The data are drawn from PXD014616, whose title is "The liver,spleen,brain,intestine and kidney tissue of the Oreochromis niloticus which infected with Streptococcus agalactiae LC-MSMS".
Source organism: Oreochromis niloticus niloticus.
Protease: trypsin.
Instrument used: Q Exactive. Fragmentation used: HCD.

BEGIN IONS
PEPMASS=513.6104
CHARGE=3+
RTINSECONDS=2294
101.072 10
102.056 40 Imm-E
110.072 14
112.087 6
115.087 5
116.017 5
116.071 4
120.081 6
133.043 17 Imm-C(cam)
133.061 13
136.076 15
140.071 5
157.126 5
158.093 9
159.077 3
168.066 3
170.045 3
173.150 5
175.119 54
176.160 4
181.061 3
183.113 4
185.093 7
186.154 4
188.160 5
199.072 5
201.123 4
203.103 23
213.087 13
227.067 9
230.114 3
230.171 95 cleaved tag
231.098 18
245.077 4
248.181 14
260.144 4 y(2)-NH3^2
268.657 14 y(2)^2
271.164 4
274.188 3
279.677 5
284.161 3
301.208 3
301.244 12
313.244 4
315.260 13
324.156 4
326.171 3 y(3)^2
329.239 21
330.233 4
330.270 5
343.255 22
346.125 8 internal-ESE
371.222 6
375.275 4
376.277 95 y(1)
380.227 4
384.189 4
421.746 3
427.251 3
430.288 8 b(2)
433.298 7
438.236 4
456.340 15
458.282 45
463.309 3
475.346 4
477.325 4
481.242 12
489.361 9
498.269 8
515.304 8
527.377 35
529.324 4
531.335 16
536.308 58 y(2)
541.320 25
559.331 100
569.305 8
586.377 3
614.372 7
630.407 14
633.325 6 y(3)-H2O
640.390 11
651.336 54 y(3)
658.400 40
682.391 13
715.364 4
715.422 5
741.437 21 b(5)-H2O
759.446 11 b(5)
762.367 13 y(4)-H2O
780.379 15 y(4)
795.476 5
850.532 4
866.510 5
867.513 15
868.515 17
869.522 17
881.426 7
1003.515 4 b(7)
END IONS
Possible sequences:
1) (+229.16)-SLLESEDC(+57.02)K(+229.16) (medium)
2) (+229.16)-SLELSEDC(+57.02)K(+229.16) (very low)